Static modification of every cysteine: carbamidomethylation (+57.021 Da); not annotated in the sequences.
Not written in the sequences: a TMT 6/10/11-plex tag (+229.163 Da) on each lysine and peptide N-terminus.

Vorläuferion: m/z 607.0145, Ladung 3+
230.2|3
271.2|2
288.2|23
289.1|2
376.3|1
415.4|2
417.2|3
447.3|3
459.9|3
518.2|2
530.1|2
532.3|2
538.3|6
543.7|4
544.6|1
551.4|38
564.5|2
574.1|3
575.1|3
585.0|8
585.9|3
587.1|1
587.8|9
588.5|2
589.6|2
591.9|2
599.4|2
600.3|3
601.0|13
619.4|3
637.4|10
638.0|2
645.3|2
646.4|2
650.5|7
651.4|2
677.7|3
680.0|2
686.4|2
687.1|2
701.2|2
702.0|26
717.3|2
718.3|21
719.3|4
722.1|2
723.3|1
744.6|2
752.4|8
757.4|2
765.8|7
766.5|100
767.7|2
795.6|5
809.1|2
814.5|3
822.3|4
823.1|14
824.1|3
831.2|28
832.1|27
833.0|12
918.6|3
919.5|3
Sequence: GSSAADKVVEEIR
Probability: 0.99
Monoisotopic mass: 1818.0253 Da
Backbone bonds with an ion: 8 of 12
Taxon: Rattus norvegicus
Interpreted peaks: {"b11^2": 766.5, "y7^2": 551.4, "b10^2": 702.0, "y2": 288.2, "b6": 718.3, "b12^2": 823.1, "prec-H2O^3": 601.0, "b9^2": 637.4, "b8^2": 587.8, "b7^2": 538.3, "b6 13C": 719.3, "y3": 417.2, "y2-NH3": 271.2, "b4": 532.3}

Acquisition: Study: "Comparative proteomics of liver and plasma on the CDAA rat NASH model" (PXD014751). Taxonomy: Rattus norvegicus. Sample details: strain: Han Wistar (RjHan:WI); time: 12 weeks on diet; diet: CDAA and CSAA animals mixed in one TMT plex. Protease: trypsin. Setup: Orbitrap Fusion Lumos, CID. MS2 resolution: low (0.5 m/z tolerance).